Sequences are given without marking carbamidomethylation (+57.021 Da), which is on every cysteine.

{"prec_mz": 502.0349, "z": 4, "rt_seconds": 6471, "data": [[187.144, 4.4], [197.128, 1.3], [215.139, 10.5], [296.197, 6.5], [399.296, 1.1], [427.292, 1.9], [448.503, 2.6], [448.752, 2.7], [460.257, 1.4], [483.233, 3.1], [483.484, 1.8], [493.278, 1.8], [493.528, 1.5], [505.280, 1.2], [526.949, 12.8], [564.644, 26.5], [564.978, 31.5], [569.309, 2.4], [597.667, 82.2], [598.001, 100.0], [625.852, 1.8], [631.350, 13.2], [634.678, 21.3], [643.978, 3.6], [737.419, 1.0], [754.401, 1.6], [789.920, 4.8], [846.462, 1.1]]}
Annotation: 187.144 [a_2]; 197.128 [b_2-H2O]; 215.139 [b_2]; 296.197 [b_3-H2O]; 399.296 [a_4]; 427.292 [b_4]; 448.503 [y_15⁴⁺]; 448.752 [y_15⁴⁺+i]; 460.257 [y_11³⁺]; 505.280 [y_8²⁺]; 526.949 [y_13³⁺]; 564.644 [y_14³⁺]; 564.978 [y_14³⁺+i]; 569.309 [y_9²⁺]; 597.667 [y_15³⁺]; 598.001 [y_15³⁺+i]; 625.852 [y_10²⁺]; 631.350 [y_5]; 737.419 [b_7-H2O]; 754.401 [y_12²⁺]; 789.920 [y_13²⁺]; 846.462 [y_14²⁺]
Peptide call: LTVIAEQIQHLQEQARK - very strong
Mods: none
Elemental formula: C87H149N27O27
Theoretical neutral mass: 2004.1116 Da
Error: -0.6 ppm
Backbone bonds with an ion: 9 of 16
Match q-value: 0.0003
Order not shown by the fragments: L1-T2, H10-Q12, E13-K17

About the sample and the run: Sample source (organism): Mus musculus. enzyme=trypsin. Instrument: LTQ Orbitrap Elite; fragmentation: CID.